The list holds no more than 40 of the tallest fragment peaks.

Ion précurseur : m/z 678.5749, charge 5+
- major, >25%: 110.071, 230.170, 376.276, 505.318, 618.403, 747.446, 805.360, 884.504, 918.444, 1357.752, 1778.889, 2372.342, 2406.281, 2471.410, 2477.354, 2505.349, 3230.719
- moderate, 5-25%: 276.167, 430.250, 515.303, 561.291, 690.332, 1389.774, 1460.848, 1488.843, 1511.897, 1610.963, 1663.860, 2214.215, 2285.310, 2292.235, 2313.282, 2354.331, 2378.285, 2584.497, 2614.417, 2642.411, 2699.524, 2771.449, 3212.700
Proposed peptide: (+229.16)-AEMEDLVSSK(+229.16)DDVGK(+229.16)NVHELEK(+229.16) (confidence 99%)
Chemical formula: C135[13C]16H250N32[15N]4O48S
Monoisotopic mass: 3387.8367 Da
Intensity explained: 84%
Bonds covered: 17 of 21
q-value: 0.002
Source protein: Myosin-11 (MYH11, P35749)
Residues: 1511-1532
Measured neutral mass: 3387.838 Da
Order taken from the database: A1-E2, S9-D11, G14-K15
Fragment annotation:
110.071 → immonium H
230.170 → tag ion
376.276 → y1
430.250 → b2
505.318 → y2
561.291 → b3
618.403 → y3
690.332 → b4
747.446 → y4
805.360 → b5
884.504 → y5
918.444 → b6
1511.897 → y9
1610.963 → y10
1663.860 → b11
1778.889 → b12
2285.310 → y14
2292.235 → b15
2354.331 → y15-H2O
2372.342 → y15
2378.285 → a16
2406.281 → b16
2471.410 → y16
2477.354 → a17
2505.349 → b17
2584.497 → y17
2614.417 → a18
2642.411 → b18
2699.524 → y18
2771.449 → b19

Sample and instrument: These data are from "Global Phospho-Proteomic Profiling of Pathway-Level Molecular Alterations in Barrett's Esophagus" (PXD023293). The sample was obtained from Homo sapiens. Recorded for this sample: material: esophageal biopsy; multiplexed: Barrett's esophagus, paired adjacent normal and non-Barrett's control biopsies. The proteins underwent trypsin digestion. The instrument was Q Exactive HF-X. Where isotope peaks gave a fragment's charge, it was converted to its singly charged m/z.